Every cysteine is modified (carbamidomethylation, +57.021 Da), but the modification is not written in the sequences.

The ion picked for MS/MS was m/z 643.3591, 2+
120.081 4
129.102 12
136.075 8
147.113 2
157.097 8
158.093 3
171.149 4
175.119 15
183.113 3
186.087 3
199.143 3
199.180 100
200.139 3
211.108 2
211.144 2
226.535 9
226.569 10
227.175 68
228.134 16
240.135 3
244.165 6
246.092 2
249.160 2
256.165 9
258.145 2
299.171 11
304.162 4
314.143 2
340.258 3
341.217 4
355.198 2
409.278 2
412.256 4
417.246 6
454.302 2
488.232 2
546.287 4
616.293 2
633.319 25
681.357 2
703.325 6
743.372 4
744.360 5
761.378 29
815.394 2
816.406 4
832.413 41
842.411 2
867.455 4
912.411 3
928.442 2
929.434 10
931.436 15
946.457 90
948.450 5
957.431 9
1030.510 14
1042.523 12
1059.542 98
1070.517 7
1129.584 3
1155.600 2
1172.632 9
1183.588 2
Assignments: 158.09 y1-NH3 | 175.12 y1 | 186.09 internal NA | 199.18 a2 | 200.14 internal IN-CO | 227.18 b2 | 228.13 internal IN | 299.17 internal INA | 304.16 y2 | 340.26 b3 | 341.22 internal IIN | 412.26 internal IINA | 417.25 y3 | 454.30 b4 | 546.29 y4 | 616.29 y5-NH3 | 633.32 y5 | 743.37 y6-H2O | 761.38 y6 | 815.39 y7-NH3 | 832.41 y7 | 928.44 y8-H2O | 929.43 y8-NH3 | 946.46 y8 | 1042.52 y9-NH3 | 1059.54 y9 | 1155.60 y10-NH3 | 1172.63 y10
Ranked matches:
1. IIINAQSEIER: very high, 99%
Precursor mass error: -0.1 ppm
Share of listed intensity explained: 76%
Cleavages seen: 10 of 10
Protein match: ATP synthase subunit b (atpF, H9UB89)
Residues: 104-114
Neutral mass: 1284.704 Da
Residues the ladder does not order: none
Likely interfering peptide: GVVVDISQDEPK/2 at m/z 643.34, with 147.11 y1 | 157.10 b2 | 244.17 y2 | 256.17 b3 | 488.23 y4 | 703.33 y6 | 816.41 y7 | 931.44 y8 | 1030.51 y9

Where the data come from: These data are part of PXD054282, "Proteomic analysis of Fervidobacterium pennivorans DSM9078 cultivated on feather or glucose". Material from Fervidobacterium pennivorans DSM 9078 was analysed. The study asks which enzymes the thermophilic anaerobe Fervidobacterium pennivorans DSM 9078 uses to degrade chicken feather keratin. Cells were grown with feather or glucose as the sole carbon source, and both the cellular proteome and the exoproteome were analysed by label-free shotgun proteomics. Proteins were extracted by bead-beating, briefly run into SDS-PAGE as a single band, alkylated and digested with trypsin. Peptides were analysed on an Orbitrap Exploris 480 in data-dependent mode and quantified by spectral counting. Experimental condition: strain: DSM 9078; genome: CP003260. Protease for the digest: trypsin. The measurements were made on Orbitrap Exploris 480.